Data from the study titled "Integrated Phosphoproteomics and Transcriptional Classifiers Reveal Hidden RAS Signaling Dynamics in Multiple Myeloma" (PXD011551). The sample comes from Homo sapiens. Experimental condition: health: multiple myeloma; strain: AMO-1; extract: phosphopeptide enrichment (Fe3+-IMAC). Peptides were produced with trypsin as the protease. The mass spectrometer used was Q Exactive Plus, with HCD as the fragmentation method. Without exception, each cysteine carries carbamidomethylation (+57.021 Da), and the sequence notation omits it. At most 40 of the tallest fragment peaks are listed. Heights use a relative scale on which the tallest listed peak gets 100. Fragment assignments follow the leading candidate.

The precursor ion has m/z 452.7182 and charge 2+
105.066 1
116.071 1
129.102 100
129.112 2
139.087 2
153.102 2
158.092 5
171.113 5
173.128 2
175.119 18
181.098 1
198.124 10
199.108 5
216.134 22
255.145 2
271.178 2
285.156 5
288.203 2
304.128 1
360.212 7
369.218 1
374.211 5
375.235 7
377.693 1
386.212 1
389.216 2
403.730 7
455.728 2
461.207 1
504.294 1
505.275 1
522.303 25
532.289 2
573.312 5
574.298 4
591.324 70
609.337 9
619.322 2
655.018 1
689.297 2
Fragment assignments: imm R = 129.112, y1-NH3 = 158.092, y1 = 175.119, b2-H2O = 198.124, b2-NH3 = 199.108, b2 = 216.134, y2-NH3 = 271.178, b3-H3PO4 = 285.156, y2 = 288.203, y6-H3PO4++ = 360.212, y3 = 375.235, precursor-H3PO4++ = 403.730, y4-H2O = 504.294, y4-NH3 = 505.275, y4 = 522.303, y5-H3PO4 = 591.324, y5 = 689.297
Putative peptide: SKS[Phospho]FSLR (confidence 0.99)
Mods: phosphorylation on S3
Molecular formula: C36H62N11O14P
Theoretical neutral mass: 903.4215 Da
Precursor error: +0.3 ppm
Intensity explained: 55%
Source protein: LIM domain-containing protein 2 (LIMD2, Q9BT23)
Species: Homo sapiens
Stretches of unproven order: S1-K2